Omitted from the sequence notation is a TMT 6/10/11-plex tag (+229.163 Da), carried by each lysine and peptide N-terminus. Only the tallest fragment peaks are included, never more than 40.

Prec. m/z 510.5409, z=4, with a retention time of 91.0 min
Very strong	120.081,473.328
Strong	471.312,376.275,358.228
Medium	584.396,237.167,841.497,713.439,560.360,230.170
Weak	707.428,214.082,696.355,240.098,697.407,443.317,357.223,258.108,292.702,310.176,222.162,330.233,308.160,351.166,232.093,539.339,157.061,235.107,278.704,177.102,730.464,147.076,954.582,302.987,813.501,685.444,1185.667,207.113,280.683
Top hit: QIIEQLSSGFFSPK
P(correct): 0.99
Formula: C89[13C]8H153N19[15N]2O26
Precursor error: -7.8 ppm
Explained intensity: 89%
Bonds covered: 11 of 13
Measured neutral mass: 2038.134 Da
Order not fixed by the main ion series: S7-G9
Fragment assignments:
| m/z | ion |
|---|---|
| 120.081 | immonium F |
| 473.328 | y2 |
| 471.312 | b2 |
| 376.275 | y1 |
| 358.228 | b1 |
| 584.396 | b3 |
| 237.167 | y2 2+ |
| 841.497 | b5 |
| 713.439 | b4 |
| 560.360 | y3 |
| 230.170 | cleaved tag |
| 707.428 | y4 |
| 214.082 | internal-SSG-H2O |
| 240.098 | internal-EQ-H2O |
| 443.317 | a2 |
| 258.108 | internal-EQ |
| 330.233 | a1 |
| 232.093 | internal-SSG |
| 235.107 | internal-FS |
| 954.582 | b6 |
| 813.501 | a5 |
| 685.444 | a4 |
| 1185.667 | b9 |
| 207.113 | internal-FS-CO |
| 280.683 | y3 2+ |

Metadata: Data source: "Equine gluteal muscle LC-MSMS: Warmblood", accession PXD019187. Species: Equus caballus. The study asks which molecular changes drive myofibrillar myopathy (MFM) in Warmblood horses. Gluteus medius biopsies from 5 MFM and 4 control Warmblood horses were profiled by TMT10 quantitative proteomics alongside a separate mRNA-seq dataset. The sample: strain: Warmblood; material: gluteus medius muscle; mixed groups: myofibrillar myopathy and control horses in one TMT10 set; extract: RIPA buffer protein extract, tryptic peptides. Proteolysis: trypsin. The experiment used Q Exactive HF as its mass spectrometer.